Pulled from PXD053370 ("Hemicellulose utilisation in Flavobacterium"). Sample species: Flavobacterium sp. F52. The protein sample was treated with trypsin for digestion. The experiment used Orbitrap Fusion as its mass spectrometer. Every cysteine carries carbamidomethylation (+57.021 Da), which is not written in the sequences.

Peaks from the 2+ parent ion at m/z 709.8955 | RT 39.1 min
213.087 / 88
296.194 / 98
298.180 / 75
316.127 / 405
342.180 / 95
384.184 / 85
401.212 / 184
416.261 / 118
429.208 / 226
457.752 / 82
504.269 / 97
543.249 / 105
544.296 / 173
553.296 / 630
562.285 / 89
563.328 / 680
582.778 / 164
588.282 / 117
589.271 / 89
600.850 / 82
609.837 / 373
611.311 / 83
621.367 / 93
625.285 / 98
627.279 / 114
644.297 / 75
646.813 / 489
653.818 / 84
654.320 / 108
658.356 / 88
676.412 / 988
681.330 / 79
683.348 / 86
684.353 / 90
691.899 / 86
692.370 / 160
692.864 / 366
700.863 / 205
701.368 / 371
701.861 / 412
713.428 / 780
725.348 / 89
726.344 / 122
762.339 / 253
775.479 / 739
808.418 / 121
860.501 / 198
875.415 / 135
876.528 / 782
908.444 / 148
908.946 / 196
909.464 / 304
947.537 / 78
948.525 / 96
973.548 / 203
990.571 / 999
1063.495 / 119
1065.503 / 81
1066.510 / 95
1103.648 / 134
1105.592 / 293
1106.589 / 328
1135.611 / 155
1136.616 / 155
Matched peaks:
y3	416.261
y4	563.328
y5	676.412
y6	775.479
y7	876.528
y8	990.571
y9	1103.648
b3	316.127
b4	429.208
b5	543.249
b6	644.297
y8-NH3	973.548
b7-H2O	725.348
b7-NH3	726.344
a4	401.212
Assignment: SNNLNTVIFQIR
Match probability: 90%
Other contenders: none close
Molecular formula: C62H103N19O19; Matched intensity: 40%; Bond coverage: 7 of 11; Measured neutral mass: 1417.776 Da; Order not fixed by the main ion series: S1-N3, Q10-R12